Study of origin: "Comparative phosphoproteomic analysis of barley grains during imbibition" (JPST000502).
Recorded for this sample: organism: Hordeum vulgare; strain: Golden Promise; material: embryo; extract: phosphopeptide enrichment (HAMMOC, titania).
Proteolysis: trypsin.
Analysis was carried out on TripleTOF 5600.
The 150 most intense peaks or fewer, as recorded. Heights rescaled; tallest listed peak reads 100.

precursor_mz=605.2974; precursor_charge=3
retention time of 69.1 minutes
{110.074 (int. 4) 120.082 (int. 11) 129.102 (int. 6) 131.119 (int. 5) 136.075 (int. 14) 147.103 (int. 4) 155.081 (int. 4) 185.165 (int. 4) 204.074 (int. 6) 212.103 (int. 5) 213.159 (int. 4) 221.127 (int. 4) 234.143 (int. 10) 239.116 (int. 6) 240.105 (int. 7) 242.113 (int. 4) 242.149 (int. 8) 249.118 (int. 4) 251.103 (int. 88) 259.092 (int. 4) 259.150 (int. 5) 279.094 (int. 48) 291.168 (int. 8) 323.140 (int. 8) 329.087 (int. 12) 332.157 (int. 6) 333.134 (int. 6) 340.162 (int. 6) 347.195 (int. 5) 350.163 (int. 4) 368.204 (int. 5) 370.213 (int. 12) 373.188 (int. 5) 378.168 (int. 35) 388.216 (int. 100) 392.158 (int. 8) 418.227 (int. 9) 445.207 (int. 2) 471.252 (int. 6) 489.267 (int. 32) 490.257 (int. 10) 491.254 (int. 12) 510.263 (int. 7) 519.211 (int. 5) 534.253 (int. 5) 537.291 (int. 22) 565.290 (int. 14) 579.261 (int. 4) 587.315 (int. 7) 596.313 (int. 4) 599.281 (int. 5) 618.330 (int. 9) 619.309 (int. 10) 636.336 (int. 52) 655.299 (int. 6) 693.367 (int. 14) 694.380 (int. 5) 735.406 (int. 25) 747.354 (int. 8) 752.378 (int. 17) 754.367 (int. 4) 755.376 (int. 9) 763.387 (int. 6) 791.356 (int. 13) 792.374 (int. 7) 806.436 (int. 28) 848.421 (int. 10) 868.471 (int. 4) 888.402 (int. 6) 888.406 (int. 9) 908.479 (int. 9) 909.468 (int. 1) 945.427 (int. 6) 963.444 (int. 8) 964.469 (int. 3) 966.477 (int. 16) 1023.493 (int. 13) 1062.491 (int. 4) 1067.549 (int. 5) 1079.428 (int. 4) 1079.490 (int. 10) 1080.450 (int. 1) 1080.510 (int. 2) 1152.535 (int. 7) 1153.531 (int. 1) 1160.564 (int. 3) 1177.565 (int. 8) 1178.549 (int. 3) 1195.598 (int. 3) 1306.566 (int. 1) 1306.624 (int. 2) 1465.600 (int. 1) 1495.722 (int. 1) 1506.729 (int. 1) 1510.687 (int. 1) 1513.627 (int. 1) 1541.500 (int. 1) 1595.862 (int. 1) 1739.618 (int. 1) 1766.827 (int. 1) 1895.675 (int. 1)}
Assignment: DYVLQQTC[Carbamidomethyl]AVFTPGSK
Confidence: firm, 99%
Modified residues: carbamidomethylation on C8
Calculated monoisotopic mass: 1812.8716 Da
Mass error: -0.7 ppm
Intensity explained: 61%
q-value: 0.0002
Observed mass: 1812.870 Da
Identified fragments: 234.143 -> y2 +SK, 291.168 -> y3 +G, 388.216 -> y4 +P, 489.267 -> y5 +T, 636.336 -> y6 +F, 735.406 -> y7 +V, 368.204 -> y7²⁺, 806.436 -> y8 +A, 966.477 -> y9 +C[Carbamidomethyl], 534.253 -> y10²⁺ +T, 1195.598 -> y11 +Q, 279.094 -> b2 +DY, 378.168 -> b3 +V, 491.254 -> b4 +L, 619.309 -> b5 +Q, 747.354 -> b6 +Q, 848.421 -> b7 +T, 1079.490 -> b9 +C[Carbamidomethyl]A, 1178.549 -> b10 +V, 129.102 -> y1-H2O, 370.213 -> y4-H2O, 471.252 -> y5-H2O, 618.330 -> y6-H2O, 1177.565 -> y11-H2O, 1306.624 -> y12-NH3, 1160.564 -> b10-H2O, 251.103 -> a2, 155.081 -> internal-PG, 185.165 -> internal-VL-CO, 213.159 -> internal-VL, 242.113 -> internal-PGS, 242.149 -> internal-LQ, 120.082 -> Imm-F, 136.075 -> Imm-Y